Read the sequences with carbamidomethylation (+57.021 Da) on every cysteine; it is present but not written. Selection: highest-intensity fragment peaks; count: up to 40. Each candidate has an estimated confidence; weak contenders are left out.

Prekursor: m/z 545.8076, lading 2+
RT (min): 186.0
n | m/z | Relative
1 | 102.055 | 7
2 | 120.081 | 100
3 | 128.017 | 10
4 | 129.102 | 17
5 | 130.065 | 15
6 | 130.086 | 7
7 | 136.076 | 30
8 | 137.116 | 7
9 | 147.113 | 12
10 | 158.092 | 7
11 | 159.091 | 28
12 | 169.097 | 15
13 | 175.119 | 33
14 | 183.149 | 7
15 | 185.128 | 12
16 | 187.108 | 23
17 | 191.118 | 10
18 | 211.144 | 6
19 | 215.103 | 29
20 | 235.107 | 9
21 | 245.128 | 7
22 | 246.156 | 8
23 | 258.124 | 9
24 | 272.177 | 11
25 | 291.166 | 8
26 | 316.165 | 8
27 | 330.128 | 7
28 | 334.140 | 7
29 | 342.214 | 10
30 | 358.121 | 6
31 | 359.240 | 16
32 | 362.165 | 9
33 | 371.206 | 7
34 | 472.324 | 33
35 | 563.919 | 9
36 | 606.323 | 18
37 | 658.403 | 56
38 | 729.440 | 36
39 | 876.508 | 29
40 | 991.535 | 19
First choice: VDFAWILAR, probability 0.99
Mods: none | Elemental formula: C53H79N13O12 | Monoisotopic mass: 1089.5971 Da | Mass error: +3.2 ppm | Intensity explained: 66% | Order taken from the database: none
Peak identities:
imm(F) 120.081
y1-NH3 158.092
imm(W) 159.091
y1 175.119
internal-LA 185.128
a2 187.108
b2 215.103
y2 246.156
internal-AW 258.124
internal-DFA 334.140
y3-NH3 342.214
y3 359.240
internal-AWI 371.206
y4 472.324
y5 658.403
y6 729.440
y7 876.508
y8 991.535

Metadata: Organism of origin: Homo sapiens. Conditions of this sample: material: breast tumour tissue (FFPE) spiked with super-SILAC mix. Tandem mass spectra were obtained by HCD.